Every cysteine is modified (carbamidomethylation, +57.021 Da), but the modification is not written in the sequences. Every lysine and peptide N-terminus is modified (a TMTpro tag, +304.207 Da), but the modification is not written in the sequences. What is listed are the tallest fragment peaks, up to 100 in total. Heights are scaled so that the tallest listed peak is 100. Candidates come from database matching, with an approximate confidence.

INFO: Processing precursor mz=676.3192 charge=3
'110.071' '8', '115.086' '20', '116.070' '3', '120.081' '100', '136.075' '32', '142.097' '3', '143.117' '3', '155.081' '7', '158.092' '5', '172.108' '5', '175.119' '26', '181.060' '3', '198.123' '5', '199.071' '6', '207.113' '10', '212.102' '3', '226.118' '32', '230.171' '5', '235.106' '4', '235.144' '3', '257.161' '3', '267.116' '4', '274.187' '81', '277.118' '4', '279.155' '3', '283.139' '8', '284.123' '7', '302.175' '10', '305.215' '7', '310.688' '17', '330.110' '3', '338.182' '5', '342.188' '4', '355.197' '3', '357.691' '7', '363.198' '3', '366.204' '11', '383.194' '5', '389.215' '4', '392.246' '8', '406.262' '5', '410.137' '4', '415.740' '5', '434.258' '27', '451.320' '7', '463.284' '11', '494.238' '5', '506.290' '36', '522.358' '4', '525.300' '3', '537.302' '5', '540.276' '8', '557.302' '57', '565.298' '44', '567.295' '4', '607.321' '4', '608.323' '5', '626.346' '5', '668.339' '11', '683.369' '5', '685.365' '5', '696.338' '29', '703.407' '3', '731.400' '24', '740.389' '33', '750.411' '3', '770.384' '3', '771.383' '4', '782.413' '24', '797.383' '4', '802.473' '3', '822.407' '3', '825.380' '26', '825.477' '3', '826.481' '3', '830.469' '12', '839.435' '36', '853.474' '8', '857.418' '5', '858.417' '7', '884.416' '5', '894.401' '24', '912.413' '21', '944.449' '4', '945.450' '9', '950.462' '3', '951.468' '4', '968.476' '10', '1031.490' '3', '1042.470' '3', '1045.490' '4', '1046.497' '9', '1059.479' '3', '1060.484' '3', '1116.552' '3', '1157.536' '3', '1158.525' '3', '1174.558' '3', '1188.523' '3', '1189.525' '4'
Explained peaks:
y1 +R: 175.119
y2 +V: 274.187
y3 +D: 389.215
y5 +PA: 557.302
y5^2: 279.155
y6 +Q: 685.365
y7 +P: 782.413
y8 +G: 839.435
y9 +E: 968.476
b1 +E: 434.258
b2 +M: 565.298
b3 +M: 696.338
b4 +E: 825.380
b5 +S: 912.413
b6 +F: 1059.479
b7 +E: 1188.523
y1-NH3: 158.092
y2-NH3: 257.161
y5-NH3: 540.276
y7-NH3^2: 383.194
y8-NH3: 822.407
y9-H2O: 950.462
b5-H2O: 894.401
a1: 406.262
a2: 537.302
a3: 668.339
a4: 797.383
a5: 884.416
a6: 1031.490
GP internal: 155.081
PQ-CO internal: 198.123
SF-CO internal: 207.113
PQ internal: 226.118
SF internal: 235.106
FE internal: 277.118
GPQ internal: 283.139
EGP internal: 284.123
Imm-F: 120.081
intact tag: 305.215
b6 isotope: 1060.484
Peptide matches:
* EMMESFEGPQPADVR (0.90)
Modifications: only the fixed ones
Elemental formula: C80[13C]7H136N20[15N]2O29S2
Precursor error: -5.1 ppm
Bond coverage: 13 of 14
Source protein: RNA-binding protein 5 (RBM5, P52756)
Observed mass: 2025.936 Da
Residues the ladder does not order: P11-A12
Probable co-eluting peptide: SAYGGLQTSSYLMSTR (3+, m/z 676.01): y3 363.198, b2 463.284, y4 494.238, y5 607.321, b3 626.346, b4 683.369, b5 740.389, y6 770.384, b6 853.474, y7 857.418, y8 944.449

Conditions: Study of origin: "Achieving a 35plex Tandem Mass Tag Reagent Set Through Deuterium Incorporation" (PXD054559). Sample source (organism): Homo sapiens. The sample: material: cells. enzyme=trypsin. Peptides were fragmented with HCD.